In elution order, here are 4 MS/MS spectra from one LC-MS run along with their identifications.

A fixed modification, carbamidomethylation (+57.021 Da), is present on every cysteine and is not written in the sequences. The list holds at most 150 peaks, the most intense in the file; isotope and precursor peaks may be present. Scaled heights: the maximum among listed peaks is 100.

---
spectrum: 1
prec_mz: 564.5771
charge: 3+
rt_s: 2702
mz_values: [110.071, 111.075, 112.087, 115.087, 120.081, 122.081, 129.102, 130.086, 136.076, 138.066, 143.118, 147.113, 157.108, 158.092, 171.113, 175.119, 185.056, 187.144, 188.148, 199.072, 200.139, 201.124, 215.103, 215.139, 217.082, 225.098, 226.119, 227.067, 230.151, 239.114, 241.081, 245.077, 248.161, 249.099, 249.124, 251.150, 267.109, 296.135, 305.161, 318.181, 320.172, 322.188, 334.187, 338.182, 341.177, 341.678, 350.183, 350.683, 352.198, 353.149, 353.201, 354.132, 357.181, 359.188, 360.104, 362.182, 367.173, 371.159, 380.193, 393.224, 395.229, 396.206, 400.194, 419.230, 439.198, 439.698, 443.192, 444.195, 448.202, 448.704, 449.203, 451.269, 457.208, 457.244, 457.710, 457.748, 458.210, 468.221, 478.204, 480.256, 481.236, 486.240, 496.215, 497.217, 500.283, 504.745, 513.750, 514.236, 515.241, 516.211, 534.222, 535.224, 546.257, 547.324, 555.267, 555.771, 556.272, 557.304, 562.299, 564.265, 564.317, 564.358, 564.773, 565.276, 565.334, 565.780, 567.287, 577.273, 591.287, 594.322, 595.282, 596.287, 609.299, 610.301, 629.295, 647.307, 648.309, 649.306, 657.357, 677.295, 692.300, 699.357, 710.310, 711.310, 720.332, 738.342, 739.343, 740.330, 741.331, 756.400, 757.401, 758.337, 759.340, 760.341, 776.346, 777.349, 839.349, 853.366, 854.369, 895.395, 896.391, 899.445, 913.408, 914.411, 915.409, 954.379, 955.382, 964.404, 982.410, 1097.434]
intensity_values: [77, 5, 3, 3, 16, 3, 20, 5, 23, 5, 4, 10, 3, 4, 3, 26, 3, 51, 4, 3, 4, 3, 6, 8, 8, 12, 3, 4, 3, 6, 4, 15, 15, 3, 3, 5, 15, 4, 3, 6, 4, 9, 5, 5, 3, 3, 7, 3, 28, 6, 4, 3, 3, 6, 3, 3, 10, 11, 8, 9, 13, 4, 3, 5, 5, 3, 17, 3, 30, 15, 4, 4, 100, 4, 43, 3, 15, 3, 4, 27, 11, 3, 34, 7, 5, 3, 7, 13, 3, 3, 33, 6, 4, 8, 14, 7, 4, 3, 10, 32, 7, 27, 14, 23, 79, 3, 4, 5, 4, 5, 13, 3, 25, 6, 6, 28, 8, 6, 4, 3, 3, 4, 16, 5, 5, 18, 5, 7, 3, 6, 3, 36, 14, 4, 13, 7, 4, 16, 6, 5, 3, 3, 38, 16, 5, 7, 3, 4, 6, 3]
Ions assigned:
175.119 → y1
322.188 → y2
393.224 → y3
480.256 → y4
609.299 → y5
738.342 → y6
853.366 → y7
982.410 → y8
1097.434 → y9
225.098 → b2
296.135 → b3
367.173 → b4
496.215 → b5
595.282 → b6
710.310 → b7
839.349 → b8
954.379 → b9
157.108 → y1-H2O
158.092 → y1-NH3
305.161 → y2-NH3
591.287 → y5-H2O
720.332 → y6-H2O
964.404 → y8-H2O
478.204 → b5-H2O
577.273 → b6-H2O
692.300 → b7-H2O
468.221 → a5
567.287 → a6
360.104 → int(DED)
110.071 → imm. H
112.087 → imm. R-NH3
120.081 → imm. F
111.075 → imm. H isotope
497.217 → b5 isotope
596.287 → b6 isotope
610.301 → y5 isotope
711.310 → b7 isotope
739.343 → y6 isotope
854.369 → y7 isotope
955.382 → b9 isotope
Candidate peptides:
* HSAAEVDEDEESAFR 99%
Bond coverage: 13 of 14

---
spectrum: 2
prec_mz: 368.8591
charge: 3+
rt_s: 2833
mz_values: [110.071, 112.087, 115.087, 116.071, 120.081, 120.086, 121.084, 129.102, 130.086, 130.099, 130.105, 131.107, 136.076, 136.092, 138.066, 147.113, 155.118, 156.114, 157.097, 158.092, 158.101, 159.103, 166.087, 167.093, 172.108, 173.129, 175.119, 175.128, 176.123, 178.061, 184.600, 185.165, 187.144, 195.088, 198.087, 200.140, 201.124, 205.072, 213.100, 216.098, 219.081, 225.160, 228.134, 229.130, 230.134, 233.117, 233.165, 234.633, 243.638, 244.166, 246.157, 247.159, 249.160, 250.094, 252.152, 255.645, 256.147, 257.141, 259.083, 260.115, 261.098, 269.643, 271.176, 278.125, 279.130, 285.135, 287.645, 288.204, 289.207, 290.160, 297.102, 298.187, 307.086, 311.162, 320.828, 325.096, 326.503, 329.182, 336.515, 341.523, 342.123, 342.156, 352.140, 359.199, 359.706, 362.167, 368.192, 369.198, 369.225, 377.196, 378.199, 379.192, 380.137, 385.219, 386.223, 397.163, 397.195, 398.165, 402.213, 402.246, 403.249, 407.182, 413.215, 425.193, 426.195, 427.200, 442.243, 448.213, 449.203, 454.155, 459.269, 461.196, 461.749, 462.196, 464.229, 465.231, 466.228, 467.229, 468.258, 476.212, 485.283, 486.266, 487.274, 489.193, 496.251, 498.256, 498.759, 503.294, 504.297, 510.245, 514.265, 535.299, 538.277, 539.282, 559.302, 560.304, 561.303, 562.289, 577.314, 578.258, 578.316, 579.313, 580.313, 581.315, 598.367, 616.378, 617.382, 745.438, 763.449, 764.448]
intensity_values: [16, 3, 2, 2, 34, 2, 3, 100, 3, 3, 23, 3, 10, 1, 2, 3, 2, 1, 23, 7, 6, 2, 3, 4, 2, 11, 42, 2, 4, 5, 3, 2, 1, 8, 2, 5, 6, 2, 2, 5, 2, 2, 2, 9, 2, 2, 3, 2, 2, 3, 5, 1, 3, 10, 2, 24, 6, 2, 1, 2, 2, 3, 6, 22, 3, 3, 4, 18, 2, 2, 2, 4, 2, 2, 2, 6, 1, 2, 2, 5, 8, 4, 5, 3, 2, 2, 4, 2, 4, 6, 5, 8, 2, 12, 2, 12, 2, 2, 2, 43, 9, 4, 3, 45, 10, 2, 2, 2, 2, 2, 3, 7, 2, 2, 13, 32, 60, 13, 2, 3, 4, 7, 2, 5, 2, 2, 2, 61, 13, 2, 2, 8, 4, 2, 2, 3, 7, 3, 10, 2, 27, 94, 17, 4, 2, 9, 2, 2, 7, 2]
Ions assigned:
175.119 → y1
288.204 → y2
402.246 → y3
503.294 → y4
252.152 → y4(2+)
616.378 → y5
763.449 → y6
342.123 → b3
489.193 → b4
158.092 → y1-NH3
271.176 → y2-NH3
136.092 → y2-NH3(2+)
385.219 → y3-NH3
485.283 → y4-H2O
486.266 → y4-NH3
243.638 → y4-NH3(2+)
598.367 → y5-H2O
745.438 → y6-H2O
442.243 → y7-NH3(2+)
278.125 → b3-CH4SO
425.193 → b4-CH4SO
538.277 → b5-CH4SO
461.196 → a4
329.182 → int(LTN)
342.156 → int(GHF)
110.071 → imm. H
112.087 → imm. R-NH3
120.081 → imm. F
121.084 → imm. F isotope
176.123 → y1 isotope
279.130 → b3-CH4SO isotope
289.207 → y2 isotope
386.223 → y3-NH3 isotope
403.249 → y3 isotope
426.195 → b4-CH4SO isotope
427.200 → b4-CH4SO 2nd isotope
462.196 → a4 isotope
487.274 → y4-NH3 isotope
504.297 → y4 isotope
539.282 → b5-CH4SO isotope
617.382 → y5 isotope
764.448 → y6 isotope
Candidate peptides:
* M[+15.9949]GHFLTNIR 99%
Bond coverage: 6 of 8

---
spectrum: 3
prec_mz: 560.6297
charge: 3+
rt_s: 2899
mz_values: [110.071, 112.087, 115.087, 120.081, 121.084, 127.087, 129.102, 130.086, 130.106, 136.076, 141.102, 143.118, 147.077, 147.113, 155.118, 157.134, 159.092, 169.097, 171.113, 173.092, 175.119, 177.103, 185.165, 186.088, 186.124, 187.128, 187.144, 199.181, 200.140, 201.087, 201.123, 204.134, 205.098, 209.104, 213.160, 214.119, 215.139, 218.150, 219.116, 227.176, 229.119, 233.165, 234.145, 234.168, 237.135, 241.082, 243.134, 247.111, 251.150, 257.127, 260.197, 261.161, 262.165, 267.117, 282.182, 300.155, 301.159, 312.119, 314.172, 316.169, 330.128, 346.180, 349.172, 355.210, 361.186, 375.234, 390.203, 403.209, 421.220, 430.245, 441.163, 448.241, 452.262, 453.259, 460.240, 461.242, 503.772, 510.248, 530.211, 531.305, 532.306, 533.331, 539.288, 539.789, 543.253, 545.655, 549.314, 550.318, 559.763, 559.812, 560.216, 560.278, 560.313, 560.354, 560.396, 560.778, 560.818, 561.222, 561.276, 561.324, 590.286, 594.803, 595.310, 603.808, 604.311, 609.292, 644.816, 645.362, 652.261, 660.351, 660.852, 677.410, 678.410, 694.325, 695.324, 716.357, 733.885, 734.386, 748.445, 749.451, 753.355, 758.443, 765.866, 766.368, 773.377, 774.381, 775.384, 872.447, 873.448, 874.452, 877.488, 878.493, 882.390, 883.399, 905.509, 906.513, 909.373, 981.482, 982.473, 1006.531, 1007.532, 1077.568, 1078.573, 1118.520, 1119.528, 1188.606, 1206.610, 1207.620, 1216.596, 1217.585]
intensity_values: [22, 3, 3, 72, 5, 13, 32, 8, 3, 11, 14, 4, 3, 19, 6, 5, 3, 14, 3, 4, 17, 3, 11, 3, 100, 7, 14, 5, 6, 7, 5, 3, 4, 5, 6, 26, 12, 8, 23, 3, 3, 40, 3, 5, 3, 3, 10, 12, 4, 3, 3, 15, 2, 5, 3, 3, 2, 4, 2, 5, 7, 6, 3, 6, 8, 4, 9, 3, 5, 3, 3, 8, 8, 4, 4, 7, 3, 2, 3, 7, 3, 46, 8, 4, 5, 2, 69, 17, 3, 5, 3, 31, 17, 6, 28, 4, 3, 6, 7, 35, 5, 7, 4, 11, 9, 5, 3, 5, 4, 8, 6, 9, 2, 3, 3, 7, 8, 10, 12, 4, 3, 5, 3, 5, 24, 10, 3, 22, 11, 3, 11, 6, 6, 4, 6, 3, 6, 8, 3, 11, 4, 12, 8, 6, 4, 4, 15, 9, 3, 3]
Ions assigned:
147.113 → y1
218.150 → y2
355.210 → y3
452.262 → y4
549.314 → y5
677.410 → y6
748.445 → y7
877.488 → y8
1006.531 → y9
503.772 → y9(2+)
1077.568 → y10
539.288 → y10(2+)
1206.610 → y11
603.808 → y11(2+)
660.351 → y12(2+)
733.885 → y13(2+)
214.119 → b2
361.186 → b3
129.102 → y1-H2O
130.086 → y1-NH3
200.140 → y2-H2O
201.123 → y2-NH3
430.245 → y8-H2O(2+)
1188.606 → y11-H2O
594.803 → y11-H2O(2+)
186.124 → a2
173.092 → int(EA-CO)
201.087 → int(EA)
209.104 → int(HA)
215.139 → int(IE-CO)
233.165 → int(FI-CO)
243.134 → int(IE)
261.161 → int(FI)
312.119 → int(EAE-H2O)
314.172 → int(IEA)
330.128 → int(EAE)
390.203 → int(FIE)
403.209 → int(PPHA)
461.242 → int(FIEA)
110.071 → imm. H
120.081 → imm. F
121.084 → imm. F isotope
130.106 → y1-H2O isotope
187.128 → a2 isotope
234.168 → int(FI-CO) isotope
262.165 → int(FI) isotope
539.789 → y10(2+) isotope
550.318 → y5 isotope
595.310 → y11-H2O(2+) isotope
604.311 → y11(2+) isotope
660.852 → y12(2+) isotope
678.410 → y6 isotope
734.386 → y13(2+) isotope
749.451 → y7 isotope
878.493 → y8 isotope
1007.532 → y9 isotope
1078.573 → y10 isotope
1207.620 → y11 isotope
Candidate peptides:
* NVFIEAEEAKPPHAK 99%
Bond coverage: 13 of 14

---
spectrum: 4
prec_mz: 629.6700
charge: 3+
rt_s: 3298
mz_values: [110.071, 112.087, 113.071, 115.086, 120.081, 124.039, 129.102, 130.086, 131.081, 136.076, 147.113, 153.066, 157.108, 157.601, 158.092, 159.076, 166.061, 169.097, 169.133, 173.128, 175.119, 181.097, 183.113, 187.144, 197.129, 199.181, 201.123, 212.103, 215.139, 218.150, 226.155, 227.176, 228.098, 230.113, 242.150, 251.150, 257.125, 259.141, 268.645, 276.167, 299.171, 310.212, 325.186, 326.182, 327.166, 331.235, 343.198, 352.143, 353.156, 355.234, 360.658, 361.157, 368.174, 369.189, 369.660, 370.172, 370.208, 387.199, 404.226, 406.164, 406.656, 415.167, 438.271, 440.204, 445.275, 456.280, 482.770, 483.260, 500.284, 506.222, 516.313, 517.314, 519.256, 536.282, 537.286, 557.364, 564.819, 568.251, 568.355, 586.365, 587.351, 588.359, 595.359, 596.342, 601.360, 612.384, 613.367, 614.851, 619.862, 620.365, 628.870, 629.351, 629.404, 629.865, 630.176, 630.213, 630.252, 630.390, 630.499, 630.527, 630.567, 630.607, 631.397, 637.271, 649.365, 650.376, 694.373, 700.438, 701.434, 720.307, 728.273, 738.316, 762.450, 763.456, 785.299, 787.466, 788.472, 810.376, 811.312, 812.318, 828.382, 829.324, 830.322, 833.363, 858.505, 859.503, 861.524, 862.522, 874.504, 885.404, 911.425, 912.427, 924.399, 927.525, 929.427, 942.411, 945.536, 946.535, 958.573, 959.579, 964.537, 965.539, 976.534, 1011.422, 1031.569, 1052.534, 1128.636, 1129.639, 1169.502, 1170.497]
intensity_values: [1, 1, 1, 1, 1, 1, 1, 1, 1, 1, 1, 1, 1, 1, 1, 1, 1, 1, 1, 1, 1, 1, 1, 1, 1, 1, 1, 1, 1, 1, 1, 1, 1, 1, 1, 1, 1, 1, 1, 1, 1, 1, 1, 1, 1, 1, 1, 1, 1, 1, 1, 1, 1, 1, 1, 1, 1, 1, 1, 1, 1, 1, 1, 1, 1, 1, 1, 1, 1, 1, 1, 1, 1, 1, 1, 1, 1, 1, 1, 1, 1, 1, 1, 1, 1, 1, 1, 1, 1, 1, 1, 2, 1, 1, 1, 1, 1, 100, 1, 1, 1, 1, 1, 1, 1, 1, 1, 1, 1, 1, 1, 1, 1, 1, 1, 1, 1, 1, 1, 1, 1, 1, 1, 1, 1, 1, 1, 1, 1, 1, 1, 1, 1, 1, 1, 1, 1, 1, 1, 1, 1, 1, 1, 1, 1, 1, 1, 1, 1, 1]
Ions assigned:
175.119 → y1
276.167 → y2
536.282 → y4
268.645 → y4(2+)
649.365 → y5
325.186 → y5(2+)
762.450 → y6
861.524 → y7
958.573 → y8
251.150 → b2
828.382 → b9
929.427 → b10
157.108 → y1-H2O
158.092 → y1-NH3
259.141 → y2-NH3
519.256 → y4-NH3
810.376 → b9-H2O
911.425 → b10-H2O
310.212 → int(PVI)
110.071 → imm. H
112.087 → imm. R-NH3
136.076 → imm. Y
537.286 → y4 isotope
763.456 → y6 isotope
862.522 → y7 isotope
912.427 → b10-H2O isotope
959.579 → y8 isotope
Candidate peptides:
* IHSSSGTTGTPVIIPYTR 99%
Bond coverage: 9 of 17
Apparently also in the isolation window: NTHGTGCTLSASIAANLAK [z=3] - y1 147.113, y2 218.150, y3 331.235, b3 353.156, y4 445.275, y5 516.313, b6 568.251, y6 587.351, y7 700.438, b7 728.273, y8 787.466, b8 829.324, y9 858.505, b9 942.411, y10 945.536

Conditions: Organism of origin: Dehalobacter restrictus. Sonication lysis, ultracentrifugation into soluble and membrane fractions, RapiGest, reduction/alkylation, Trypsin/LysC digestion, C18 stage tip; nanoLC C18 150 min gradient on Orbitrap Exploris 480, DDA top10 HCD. Proteins were digested with trypsin. The measurements used Orbitrap Exploris 480 as the mass spectrometer and HCD for fragmentation.